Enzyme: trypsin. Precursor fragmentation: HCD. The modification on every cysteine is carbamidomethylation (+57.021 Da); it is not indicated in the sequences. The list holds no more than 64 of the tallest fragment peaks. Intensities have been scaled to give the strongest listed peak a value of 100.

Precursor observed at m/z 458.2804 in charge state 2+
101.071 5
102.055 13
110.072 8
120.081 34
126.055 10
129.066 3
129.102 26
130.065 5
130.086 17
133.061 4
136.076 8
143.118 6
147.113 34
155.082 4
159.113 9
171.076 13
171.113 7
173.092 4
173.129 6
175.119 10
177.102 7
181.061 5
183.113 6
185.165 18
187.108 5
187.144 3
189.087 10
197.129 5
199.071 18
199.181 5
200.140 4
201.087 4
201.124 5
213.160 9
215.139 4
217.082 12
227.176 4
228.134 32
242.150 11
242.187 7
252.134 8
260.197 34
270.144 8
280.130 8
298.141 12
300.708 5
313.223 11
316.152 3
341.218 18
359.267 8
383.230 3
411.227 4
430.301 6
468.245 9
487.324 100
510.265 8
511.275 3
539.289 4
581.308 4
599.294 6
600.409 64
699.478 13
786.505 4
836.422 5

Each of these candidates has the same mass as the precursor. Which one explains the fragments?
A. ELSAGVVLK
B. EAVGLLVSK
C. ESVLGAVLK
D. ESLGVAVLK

C = ESVLGAVLK. b and y ions that find a matching peak: 4 for A, 3 for B, 11 for C and 7 for D.

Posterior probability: 99%
Assigned peaks:
101.07 internal-GA-CO
102.06 a1
129.07 internal-GA
129.10 y1-H2O
130.09 y1-NH3
143.12 internal-LG-CO
147.11 y1
159.11 internal-SV-CO
171.11 internal-LG
185.17 internal-VL-CO
187.11 internal-SV
189.09 a2
199.07 b2-H2O
213.16 internal-VL
217.08 b2
228.13 internal-GAV
242.15 internal-LGA
242.19 y2-H2O
260.20 y2
298.14 b3-H2O
300.71 y6(2+)
316.15 b3
341.22 internal-VLGA
359.27 y3
411.23 b4-H2O
430.30 y4
468.25 b5-H2O
487.32 y5
600.41 y6
699.48 y7
786.51 y8